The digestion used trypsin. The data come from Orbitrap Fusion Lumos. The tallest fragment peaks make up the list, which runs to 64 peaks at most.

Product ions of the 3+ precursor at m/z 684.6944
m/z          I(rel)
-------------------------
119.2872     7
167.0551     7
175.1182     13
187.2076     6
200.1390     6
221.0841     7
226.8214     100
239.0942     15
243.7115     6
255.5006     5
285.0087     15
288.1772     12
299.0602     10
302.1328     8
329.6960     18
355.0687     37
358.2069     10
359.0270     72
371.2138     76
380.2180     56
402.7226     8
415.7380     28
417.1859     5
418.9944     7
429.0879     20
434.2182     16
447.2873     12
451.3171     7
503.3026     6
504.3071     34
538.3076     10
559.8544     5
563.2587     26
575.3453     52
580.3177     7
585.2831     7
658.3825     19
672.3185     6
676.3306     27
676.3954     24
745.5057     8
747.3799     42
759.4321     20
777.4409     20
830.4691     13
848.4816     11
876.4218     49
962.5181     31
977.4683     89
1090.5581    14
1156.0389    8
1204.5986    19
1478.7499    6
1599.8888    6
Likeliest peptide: (tmtpro)-AAGATTANITQ(deam)AIEQMR, 99%
Molecular formula: C79[13C]7H147N23[15N]2O30S
Monoisotopic mass: 2051.0642 Da
Mass error: -1.4 ppm
Share of listed intensity explained: 45%
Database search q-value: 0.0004
Residues whose order the peaks leave open: A1-A2, A12-I13, Q15-M16
Annotated peaks:
175.1182	y1 +R
434.2182	y3 +QM
563.2587	y4 +E
747.3799	y6 +AI
876.4218	y7 +Q(deam)
977.4683	y8 +T
1090.5581	y9 +I
1204.5986	y10 +N
447.2873	b2 +(tmtpro)-AA
504.3071	b3 +G
575.3453	b4 +A
676.3954	b5 +T
777.4409	b6 +T
848.4816	b7 +A
962.5181	b8 +N
417.1859	y3-NH3
658.3825	b5-H2O
759.4321	b6-H2O
830.4691	b7-H2O
302.1328	TQ(deam)A internal